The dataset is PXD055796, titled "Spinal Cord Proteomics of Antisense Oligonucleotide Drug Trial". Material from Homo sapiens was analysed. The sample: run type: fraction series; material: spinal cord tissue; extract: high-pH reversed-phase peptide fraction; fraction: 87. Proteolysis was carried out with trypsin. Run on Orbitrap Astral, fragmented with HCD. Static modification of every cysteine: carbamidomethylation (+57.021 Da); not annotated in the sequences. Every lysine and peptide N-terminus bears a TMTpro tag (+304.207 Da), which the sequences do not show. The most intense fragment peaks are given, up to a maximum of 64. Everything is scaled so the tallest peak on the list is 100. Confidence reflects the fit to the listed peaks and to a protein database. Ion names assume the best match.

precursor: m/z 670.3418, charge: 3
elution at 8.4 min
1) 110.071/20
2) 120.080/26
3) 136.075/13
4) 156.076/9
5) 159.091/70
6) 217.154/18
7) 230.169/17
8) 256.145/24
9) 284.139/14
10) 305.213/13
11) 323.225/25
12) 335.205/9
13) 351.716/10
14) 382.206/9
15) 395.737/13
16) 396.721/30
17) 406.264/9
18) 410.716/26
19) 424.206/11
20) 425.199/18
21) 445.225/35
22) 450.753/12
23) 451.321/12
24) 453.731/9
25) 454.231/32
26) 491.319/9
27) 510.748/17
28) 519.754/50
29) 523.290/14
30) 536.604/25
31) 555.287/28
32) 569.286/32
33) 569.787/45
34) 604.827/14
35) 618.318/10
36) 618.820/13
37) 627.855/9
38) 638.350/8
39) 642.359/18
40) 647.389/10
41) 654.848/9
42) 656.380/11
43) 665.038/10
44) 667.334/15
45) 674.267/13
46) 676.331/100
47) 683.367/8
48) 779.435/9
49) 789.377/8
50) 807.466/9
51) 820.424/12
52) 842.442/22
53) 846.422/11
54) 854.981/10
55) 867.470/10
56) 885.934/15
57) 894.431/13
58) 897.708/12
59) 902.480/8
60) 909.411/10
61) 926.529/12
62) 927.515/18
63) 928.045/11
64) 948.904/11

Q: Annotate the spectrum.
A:
y2	217.154
b4	683.367
b5	820.424
b5++	410.716
b6++	454.231
b7++	519.754
b8++	569.286
b9++	618.820
b10++	676.331
b6-H2O++	445.225
b7-H2O++	510.748
b10-H2O++	667.334
PW-CO internal	256.145
PW internal	284.139
imm H	110.071
imm Y	136.075
imm W	159.091
cleaved tag	305.213
b8++ M+1	569.787

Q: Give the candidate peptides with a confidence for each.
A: ASYGHSMVVDPWGTVV (prob. 0.99)